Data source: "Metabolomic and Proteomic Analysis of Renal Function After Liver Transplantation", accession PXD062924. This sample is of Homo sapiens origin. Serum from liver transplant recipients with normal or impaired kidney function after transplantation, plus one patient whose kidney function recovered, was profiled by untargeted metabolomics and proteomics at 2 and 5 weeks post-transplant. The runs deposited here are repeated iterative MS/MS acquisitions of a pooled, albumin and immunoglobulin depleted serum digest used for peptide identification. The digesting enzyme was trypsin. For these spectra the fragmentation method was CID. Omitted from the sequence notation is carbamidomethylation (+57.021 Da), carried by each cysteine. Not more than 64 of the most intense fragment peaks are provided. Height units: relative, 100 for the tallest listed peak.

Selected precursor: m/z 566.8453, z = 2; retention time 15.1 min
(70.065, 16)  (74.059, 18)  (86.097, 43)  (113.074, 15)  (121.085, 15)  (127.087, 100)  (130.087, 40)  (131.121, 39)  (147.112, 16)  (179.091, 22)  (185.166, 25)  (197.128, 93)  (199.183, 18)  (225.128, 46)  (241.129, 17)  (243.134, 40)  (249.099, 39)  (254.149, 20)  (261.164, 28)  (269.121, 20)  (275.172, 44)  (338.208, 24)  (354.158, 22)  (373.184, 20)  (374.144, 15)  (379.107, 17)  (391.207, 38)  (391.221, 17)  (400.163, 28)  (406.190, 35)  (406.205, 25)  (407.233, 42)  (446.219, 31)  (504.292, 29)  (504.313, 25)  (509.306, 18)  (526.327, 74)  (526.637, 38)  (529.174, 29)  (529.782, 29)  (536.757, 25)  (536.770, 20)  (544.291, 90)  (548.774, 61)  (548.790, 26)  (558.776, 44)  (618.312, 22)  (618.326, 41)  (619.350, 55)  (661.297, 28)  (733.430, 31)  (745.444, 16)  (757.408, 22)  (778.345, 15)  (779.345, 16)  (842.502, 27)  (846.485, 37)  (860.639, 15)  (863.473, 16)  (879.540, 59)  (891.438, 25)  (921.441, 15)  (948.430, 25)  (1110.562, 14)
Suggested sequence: [+26.0157]-VQHIQLLQK (medium)
Assignments:
86.097	immonium L/I
130.087	y1-NH3
147.112	y1
254.149	b2
275.172	y2
391.207	b3
504.292	b4
504.313	y8(2+)
745.444	b6
879.540	y7